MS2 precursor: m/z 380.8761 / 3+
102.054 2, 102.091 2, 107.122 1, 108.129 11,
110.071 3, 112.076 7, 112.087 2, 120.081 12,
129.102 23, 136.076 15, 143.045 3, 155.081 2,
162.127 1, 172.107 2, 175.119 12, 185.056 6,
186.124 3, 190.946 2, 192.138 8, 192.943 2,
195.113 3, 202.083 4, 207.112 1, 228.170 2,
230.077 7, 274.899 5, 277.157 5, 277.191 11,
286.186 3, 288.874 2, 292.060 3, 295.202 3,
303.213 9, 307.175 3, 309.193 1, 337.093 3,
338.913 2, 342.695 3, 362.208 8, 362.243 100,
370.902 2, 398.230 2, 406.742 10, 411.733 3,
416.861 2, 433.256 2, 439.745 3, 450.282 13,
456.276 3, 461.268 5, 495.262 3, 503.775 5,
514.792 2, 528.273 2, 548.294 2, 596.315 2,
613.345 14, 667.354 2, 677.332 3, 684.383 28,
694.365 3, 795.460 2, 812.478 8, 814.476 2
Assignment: DNVKAYFKR (almost certain)
PTMs: none | Formula: C52H81N15O14 | Share of listed intensity explained: 37% | Bond coverage: 7 of 8 | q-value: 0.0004 | Protein match: AH receptor-interacting protein (AIP, O00170) | Species: Homo sapiens | Observed mass: 1139.606 Da
Peak identities: y1 175.119; y2 303.213; y3 450.282; y4 613.345; y4 2+ 307.175; y5 684.383; y5 2+ 342.695; y6 812.478; y6 2+ 406.742; y7 2+ 456.276; b2 230.077; b5 528.273; y2-NH3 286.186; y3-NH3 433.256; y4-NH3 596.315; y5-NH3 667.354; y6-NH3 2+ 398.230; a2 202.083; imm. R-NH3 112.087; imm. F 120.081; imm. Y 136.076

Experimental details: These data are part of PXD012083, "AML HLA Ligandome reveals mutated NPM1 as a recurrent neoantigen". Sample from Homo sapiens. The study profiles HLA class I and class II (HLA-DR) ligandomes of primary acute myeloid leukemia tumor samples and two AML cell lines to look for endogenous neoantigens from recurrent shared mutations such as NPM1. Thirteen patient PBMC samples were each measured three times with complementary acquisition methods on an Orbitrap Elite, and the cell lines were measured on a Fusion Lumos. Sample details: material: peripheral blood mononuclear cells; clinical group: acute myeloid leukemia; extract: HLA-bound peptides (immunoprecipitation). The analysis was done without digesting the sample with a protease. Peptides were fragmented with HCD.